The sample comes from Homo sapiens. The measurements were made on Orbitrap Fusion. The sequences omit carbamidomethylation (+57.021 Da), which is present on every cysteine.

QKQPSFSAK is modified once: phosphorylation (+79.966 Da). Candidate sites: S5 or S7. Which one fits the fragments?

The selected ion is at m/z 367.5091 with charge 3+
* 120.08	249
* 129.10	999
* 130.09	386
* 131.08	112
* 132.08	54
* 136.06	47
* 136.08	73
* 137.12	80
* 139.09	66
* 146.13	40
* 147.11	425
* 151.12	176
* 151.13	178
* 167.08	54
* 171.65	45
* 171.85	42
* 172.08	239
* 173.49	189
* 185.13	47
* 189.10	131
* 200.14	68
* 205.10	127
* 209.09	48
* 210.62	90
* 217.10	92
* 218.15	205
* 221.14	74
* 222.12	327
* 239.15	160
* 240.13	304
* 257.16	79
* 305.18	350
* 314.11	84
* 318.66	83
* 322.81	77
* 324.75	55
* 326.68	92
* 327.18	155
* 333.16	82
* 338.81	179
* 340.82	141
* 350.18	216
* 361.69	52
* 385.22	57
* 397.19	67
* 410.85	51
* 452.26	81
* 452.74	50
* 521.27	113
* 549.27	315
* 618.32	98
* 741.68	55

Result: site S5, QKQPS[Phospho]FSAK. A fit to y_3 at 305.18 and y_4 at 452.26 is obtained with S5 and not with S7.

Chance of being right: 99%
Annotated peaks: [(120.08, "b_2-H2O²⁺"), (129.10, "y_1-H2O"), (130.09, "y_1-NH3"), (147.11, "y_1"), (200.14, "y_2-H2O"), (218.15, "y_2"), (239.15, "b_2-H2O"), (240.13, "b_2-NH3"), (257.16, "b_2"), (305.18, "y_3"), (385.22, "b_3"), (452.26, "y_4"), (521.27, "y_5-H3PO4"), (618.32, "y_6-H3PO4")]